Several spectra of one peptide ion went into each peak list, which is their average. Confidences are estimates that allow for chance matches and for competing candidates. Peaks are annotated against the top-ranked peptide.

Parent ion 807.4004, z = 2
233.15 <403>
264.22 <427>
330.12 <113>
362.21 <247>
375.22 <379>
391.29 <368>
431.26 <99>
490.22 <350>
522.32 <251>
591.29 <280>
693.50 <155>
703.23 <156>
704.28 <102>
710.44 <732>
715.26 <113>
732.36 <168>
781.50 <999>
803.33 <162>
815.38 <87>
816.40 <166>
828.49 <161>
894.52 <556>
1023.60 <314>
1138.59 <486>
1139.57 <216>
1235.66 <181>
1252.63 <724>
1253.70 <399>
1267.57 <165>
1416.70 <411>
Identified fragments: 522.32: y4, 710.44: y6 +MG, 781.50: y7 +A, 391.29: y7^2, 894.52: y8 +L, 1023.60: y9 +E, 1138.59: y10 +D, 1252.63: y11 +N, 362.21: b3 +TPY, 591.29: b5 +ND, 693.50: y6-NH3, 1235.66: y11-NH3, 703.23: b6-NH3, 815.38: b7-H2O, 816.40: b7-NH3, 1139.57: y10+i, 1253.70: y11+i
Top candidate: TPYNDELAMGL[Label:13C(6)]QQK (99%)
Monoisotopic mass: 1612.7862 Da | Matched intensity: 67%

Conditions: Source organism: Escherichia coli. The fragments were produced by HCD. Fragment tolerance: 0.5 m/z.